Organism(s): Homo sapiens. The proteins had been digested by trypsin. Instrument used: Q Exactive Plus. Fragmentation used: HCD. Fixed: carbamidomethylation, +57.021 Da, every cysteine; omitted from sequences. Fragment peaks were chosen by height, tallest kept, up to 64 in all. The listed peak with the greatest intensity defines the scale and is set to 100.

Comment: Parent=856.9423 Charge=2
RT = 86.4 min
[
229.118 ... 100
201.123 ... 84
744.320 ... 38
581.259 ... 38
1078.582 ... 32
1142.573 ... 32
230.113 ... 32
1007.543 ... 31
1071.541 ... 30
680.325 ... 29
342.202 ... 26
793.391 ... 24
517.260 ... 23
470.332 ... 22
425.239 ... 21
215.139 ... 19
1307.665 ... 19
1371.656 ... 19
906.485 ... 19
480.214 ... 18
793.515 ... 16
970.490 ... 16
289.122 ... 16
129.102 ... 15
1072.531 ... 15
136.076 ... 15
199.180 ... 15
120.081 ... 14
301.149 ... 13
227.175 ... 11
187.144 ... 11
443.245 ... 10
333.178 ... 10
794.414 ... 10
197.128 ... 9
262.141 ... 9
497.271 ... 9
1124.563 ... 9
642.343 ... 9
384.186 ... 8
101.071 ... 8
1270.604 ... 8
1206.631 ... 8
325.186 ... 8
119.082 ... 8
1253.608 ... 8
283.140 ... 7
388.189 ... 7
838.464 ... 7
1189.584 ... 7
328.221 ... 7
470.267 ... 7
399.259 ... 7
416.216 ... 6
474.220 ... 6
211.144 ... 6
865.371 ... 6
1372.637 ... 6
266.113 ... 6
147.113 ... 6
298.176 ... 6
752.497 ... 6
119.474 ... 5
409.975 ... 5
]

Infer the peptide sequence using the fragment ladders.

The precursor at m/z 856.9423 with charge 2+ has a neutral mass of 1711.870 Da.

Take water plus a proton (19.018) as the start and read the y series from the C-terminus:
y1 147.113: +128.095 = K
y2 262.141: +115.028 = D
y3 333.178: +71.037 = A
y4 480.214: +147.036 = M(+15.99)
y5 581.259: +101.045 = T
y6 744.320: +163.061 = Y
y8 970.490: +226.170 = a gap consistent with L/I + L/I
y9 1071.541: +101.051 = T
y10 1142.573: +71.032 = A
Step from the final y ion to the whole peptide (MH+): 570.30 = a gap, left open

b-ion ladder, read starting at the N-terminus, from a single proton (1.007):
b2 229.118: +228.111 = a gap that may be D + L/I, or E + V, or M + P (this step gives no order)
b3 342.202: +113.084 = L/I
b4 443.245: +101.043 = T
b6 642.343: +199.098 = a gap that may be A + Q (this step gives no order)

Joining the ladders at b 443.245 and y 1142.573: 128.07 = Q

What the steps support is (228.111 Da)LTQAT(226.170 Da)YTM(ox)ADK; they leave the rest open. I and L are not distinguished.

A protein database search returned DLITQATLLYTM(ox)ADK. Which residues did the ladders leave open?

228.111 Da is DL, whose residues add up to 228.111.
226.170 Da is LL, whose residues add up to 226.168.
Whole peptide: calculated 1711.870 Da, measured 1711.870.

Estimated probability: 0.99
Matched peaks: 101.071 -> imm(Q) | 129.102 -> y1-18 | 136.076 -> imm(Y) | 147.113 -> y1 | 187.144 -> int IT-28 | 197.128 -> int IT-18 | 199.180 -> int LI-28 | 201.123 -> a2 | 215.139 -> int IT | 227.175 -> int LI | 229.118 -> b2 | 230.113 -> int TQ | 262.141 -> y2 | 283.140 -> int TQA-18 | 301.149 -> int TQA | 328.221 -> int LIT | 333.178 -> y3 | 342.202 -> b3 | 399.259 -> int ATLL | 416.216 -> y4-64 | 425.239 -> b4-18 | 443.245 -> b4 | 480.214 -> y4 | 517.260 -> y5-64 | 581.259 -> y5 | 642.343 -> b6 | 680.325 -> y6-64 | 744.320 -> y6 | 838.464 -> b8-18 | 970.490 -> y8 | 1007.543 -> y9-64 | 1071.541 -> y9 | 1078.582 -> y10-64 | 1124.563 -> y10-18 | 1142.573 -> y10 | 1206.631 -> y11-64 | 1253.608 -> y11-17